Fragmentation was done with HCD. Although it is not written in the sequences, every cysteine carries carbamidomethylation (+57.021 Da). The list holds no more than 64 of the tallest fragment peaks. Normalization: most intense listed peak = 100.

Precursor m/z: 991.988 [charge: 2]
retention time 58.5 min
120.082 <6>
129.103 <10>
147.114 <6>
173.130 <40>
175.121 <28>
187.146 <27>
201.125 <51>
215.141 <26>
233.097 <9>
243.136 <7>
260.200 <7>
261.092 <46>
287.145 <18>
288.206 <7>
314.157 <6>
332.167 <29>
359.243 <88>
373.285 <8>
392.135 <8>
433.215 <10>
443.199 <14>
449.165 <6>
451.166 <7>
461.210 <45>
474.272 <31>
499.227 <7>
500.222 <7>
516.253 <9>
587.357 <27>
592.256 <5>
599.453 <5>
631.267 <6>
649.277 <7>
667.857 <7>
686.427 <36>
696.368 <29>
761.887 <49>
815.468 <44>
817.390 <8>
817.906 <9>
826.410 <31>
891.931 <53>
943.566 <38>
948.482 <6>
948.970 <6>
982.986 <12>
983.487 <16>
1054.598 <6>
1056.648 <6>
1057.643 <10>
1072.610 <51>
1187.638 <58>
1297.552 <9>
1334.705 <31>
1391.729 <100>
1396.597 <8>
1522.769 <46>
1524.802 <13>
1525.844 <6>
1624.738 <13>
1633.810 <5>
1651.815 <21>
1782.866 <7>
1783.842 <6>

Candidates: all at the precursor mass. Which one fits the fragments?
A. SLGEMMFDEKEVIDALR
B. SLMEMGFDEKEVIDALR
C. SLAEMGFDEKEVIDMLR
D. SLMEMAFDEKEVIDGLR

The answer is B, SLMEMGFDEKEVIDALR. b and y ion matches: 20 for A, 28 for B, 6 for C and 15 for D.

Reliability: 0.99
Peak identities: 1391.729 y12, 359.243 y3, 1187.638 y10, 891.931 y15++, 1072.610 y9, 201.125 b2, 761.887 y13++, 261.092 int(ME), 1522.769 y13, 461.210 b4, 815.468 y7, 173.130 a2, 943.566 y8, 686.427 y6, 826.410 y14++, 474.272 y4, 1334.705 y11, 332.167 b3, 696.368 y12++, 175.121 y1, 587.357 y5, 1651.815 y14, 983.487 precursor-H2O++ isotope, 443.199 b4-H2O, 1624.738 b14, 982.986 precursor-H2O++, 433.215 a4, 1297.552 b11, 233.097 int(ME-CO), 392.135 int(MEM), 288.206 y2, 451.166 int(MGFD), 649.277 b6, 1782.866 y15, 667.857 y11++, 948.482 y16++, 1054.598 y9-H2O, 631.267 b6-H2O, 120.082 immonium F, 314.157 b3-H2O, 592.256 b5, 1633.810 y14-H2O